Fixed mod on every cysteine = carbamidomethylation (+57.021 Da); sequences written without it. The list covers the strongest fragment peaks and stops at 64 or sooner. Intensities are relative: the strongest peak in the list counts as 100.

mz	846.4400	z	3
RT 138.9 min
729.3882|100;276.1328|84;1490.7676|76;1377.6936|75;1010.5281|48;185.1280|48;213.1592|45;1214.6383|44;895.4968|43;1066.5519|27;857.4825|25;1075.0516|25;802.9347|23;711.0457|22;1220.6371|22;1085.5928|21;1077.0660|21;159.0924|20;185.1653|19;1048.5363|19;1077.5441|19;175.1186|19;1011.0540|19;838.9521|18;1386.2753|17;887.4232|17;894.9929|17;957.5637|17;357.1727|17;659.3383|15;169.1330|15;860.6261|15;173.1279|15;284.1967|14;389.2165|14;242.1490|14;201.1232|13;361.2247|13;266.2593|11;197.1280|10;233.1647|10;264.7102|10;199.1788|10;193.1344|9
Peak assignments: 175.1186 = y1 +R; 729.3882 = y6; 857.4825 = y7 +K; 1085.5928 = y9 +EV; 1214.6383 = y10 +E; 1377.6936 = y11 +Y; 1490.7676 = y12 +L; 1075.0516 = y18(2+); 276.1328 = b3 +AGF; 389.2165 = b4 +I; 1010.5281 = b18(2+); 1066.5519 = y18-NH3(2+); 361.2247 = a4; 173.1279 = SL-CO internal; 201.1232 = SL internal
Call: AGFIQ(+0.98)DTSLILYEEVKPNLTER, high, 90%
Matched intensity: 52%; Bonds covered: 10 of 21; Observed mass: 2536.298 Da; Stretches of unproven order: A1-F3, Q5-I10, E14-V15, P17-N18, L19-E21

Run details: Origin (species): Homo sapiens. Sample conditions: material: monocyte culture supernatant (secretome); method: SDS-PAGE in-gel digest, nanoLC-MS/MS Q Exactive HCD, label-free. Protease for the digest: trypsin. Ions fragmented via HCD.